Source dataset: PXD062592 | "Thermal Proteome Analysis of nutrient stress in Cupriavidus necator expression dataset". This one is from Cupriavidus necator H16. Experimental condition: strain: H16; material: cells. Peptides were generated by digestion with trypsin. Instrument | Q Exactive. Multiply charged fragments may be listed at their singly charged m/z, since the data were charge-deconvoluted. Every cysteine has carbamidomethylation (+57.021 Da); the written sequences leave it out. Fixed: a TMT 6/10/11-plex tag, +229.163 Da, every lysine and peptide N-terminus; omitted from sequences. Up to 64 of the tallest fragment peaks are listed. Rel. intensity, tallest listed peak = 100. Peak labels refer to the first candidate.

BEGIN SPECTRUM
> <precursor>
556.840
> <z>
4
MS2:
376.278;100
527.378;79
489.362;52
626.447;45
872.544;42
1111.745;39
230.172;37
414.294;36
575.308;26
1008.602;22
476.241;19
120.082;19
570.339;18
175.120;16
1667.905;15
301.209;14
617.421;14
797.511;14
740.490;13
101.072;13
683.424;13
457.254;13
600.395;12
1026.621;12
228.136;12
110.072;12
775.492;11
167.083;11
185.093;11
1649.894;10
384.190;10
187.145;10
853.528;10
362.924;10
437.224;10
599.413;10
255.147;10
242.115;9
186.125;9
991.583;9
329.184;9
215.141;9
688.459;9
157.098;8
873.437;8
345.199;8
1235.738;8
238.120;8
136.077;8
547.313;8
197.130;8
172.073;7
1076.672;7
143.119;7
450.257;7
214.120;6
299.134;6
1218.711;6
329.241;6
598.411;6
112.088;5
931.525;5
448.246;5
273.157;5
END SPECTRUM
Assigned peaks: 101.072 (imm Q); 157.098 (PS-CO internal); 167.083 (PS-H2O internal); 172.073 (NG internal); 185.093 (PS internal); 186.125 (VN-CO internal); 187.145 (TL-CO internal); 197.130 (VP internal); 214.120 (VN internal); 215.141 (TL internal); 228.136 (LN internal); 230.172 (intact tag); 301.209 (b1); 329.184 (TLN internal); 376.278 (y1); 384.190 (PSAQ internal); 414.294 (b2); 489.362 (y2); 527.378 (b3); 599.413 (y3-H2O); 600.395 (y3-NH3); 617.421 (y3); 626.447 (b4); 688.459 (y4); 740.490 (b5); 775.492 (y5); 797.511 (b6); 872.544 (y6); 1008.602 (b8-H2O); 1026.621 (b8); 1235.738 (b10-H2O)
Peptide: AILVNGQTLNVPSAQIK (prob. 99%)
Mods: only the fixed ones
Matched intensity: 64%
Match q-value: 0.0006
Protein: Small ribosomal subunit protein uS4 (rpsD, Q0K644)
Position in protein: 123-139
Stretches of unproven order: Q7-T8, L9-V11